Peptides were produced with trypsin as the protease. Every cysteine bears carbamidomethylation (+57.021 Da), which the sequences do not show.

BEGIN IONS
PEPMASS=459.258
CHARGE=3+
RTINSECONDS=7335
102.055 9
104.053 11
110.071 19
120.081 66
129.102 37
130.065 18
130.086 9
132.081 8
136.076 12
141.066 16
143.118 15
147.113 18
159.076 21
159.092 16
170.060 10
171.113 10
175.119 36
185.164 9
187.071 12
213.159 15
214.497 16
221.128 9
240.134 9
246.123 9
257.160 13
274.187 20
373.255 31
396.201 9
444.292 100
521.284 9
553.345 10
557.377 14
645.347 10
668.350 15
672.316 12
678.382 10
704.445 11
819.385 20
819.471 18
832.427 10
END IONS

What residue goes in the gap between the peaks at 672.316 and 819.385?
The match is phenylalanine (F): gap 147.069, residue mass 147.068.

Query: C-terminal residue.
Arginine, written R.

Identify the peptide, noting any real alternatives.
GELEKDFIAVVR - 99%

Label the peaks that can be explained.
175.119	y1+ +R
274.187	y2+ +V
373.255	y3+ +V
444.292	y4+ +A
557.377	y5+ +I
704.445	y6+ +F
819.471	y7+ +D
187.071	b2+ +GE
672.316	b6+
819.385	b7+ +F
257.160	y2-NH3+
159.076	a2+
143.118	int. AV-CO
171.113	int. AV
102.055	imm. E
120.081	imm. F

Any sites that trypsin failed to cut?
1, after K5.

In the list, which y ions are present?
y1, y2, y3, y4, y5, y6 and y7.